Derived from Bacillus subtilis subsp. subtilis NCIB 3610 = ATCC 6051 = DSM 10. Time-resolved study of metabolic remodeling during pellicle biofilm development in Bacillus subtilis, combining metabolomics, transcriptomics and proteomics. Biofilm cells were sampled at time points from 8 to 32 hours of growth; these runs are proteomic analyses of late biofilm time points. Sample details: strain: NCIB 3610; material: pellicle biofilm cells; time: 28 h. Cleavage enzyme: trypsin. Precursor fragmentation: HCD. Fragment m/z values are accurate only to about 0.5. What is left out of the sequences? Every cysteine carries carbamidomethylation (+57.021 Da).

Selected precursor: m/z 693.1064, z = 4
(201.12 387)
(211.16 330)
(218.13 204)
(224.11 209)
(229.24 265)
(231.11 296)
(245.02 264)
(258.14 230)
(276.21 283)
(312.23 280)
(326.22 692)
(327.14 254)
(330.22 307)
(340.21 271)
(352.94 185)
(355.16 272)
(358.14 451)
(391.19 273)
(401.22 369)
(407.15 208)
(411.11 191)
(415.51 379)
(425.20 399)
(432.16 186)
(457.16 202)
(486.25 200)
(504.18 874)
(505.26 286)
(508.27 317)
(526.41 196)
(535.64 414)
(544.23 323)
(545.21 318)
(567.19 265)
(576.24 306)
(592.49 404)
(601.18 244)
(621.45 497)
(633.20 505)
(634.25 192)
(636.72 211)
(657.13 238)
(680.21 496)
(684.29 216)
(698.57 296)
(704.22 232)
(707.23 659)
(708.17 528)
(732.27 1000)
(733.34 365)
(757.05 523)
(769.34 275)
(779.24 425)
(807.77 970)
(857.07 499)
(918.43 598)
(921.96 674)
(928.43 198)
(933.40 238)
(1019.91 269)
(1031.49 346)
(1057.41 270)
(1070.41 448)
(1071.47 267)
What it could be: {"FKDEIVPVEVTVTEIGEDHKPMEK": "firm"}
Elemental formula: C123H197N29O41S | Mass error: +0.8 ppm | Backbone bonds with an ion: 12 of 23 | Protein match: 3-ketoacyl-CoA thiolase (fadA, O32177) | Location: 185-208 | Taxon: Bacillus subtilis | Precursor neutral mass: 2768.396 Da | Residues whose order the peaks leave open: F1-D3, E4-I5, P7-V8, T13-I15, G16-D18, H19-K20, M22-K24
Labelled peaks: {"b2-H2O or y2-H2O": 258.14, "y2 or b2": 276.21, "b3": 391.19, "y3": 407.15, "y4-H2O": 486.25, "y4": 504.18, "y4 isotope": 505.26, "b5": 633.20, "b5 isotope": 634.25, "y18+++": 680.21, "y12++": 707.23, "b6": 732.27, "b6 isotope": 733.34, "y13++": 757.05, "y6": 769.34, "y14++": 807.77, "y15++": 857.07, "b8": 928.43, "y18++": 1019.91, "b9": 1057.41, "y9": 1070.41, "y9 isotope": 1071.47}